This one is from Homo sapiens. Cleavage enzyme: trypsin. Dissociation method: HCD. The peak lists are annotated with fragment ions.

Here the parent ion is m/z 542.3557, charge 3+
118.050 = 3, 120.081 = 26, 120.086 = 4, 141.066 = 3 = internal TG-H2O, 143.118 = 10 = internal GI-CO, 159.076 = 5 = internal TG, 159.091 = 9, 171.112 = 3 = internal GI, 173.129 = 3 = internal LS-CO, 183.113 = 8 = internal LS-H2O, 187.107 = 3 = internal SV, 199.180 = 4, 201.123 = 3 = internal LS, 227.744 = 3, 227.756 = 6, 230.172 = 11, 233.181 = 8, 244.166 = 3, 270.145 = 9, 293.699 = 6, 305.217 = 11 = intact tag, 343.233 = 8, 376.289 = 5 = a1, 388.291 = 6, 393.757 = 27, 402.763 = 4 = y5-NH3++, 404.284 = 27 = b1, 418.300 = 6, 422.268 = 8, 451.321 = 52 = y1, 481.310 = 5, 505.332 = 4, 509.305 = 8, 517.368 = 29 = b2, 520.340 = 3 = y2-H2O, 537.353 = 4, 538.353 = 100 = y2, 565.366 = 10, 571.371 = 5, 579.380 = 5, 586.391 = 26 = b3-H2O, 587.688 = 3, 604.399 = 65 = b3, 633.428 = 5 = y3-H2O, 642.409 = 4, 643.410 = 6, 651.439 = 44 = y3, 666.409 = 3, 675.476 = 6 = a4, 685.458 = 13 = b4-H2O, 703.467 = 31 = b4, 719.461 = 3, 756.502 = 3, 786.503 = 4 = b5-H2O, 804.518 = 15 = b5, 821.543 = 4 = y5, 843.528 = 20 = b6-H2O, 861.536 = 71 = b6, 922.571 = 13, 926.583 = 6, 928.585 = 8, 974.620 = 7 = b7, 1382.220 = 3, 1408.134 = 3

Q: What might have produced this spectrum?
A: (+304.21)-VLSVTGILSK(+304.21)
Certainty: confident, 99%

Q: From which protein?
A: Zinc finger MYM-type protein 1 (ZMYM1, Q5SVZ6), residues 868 to 877.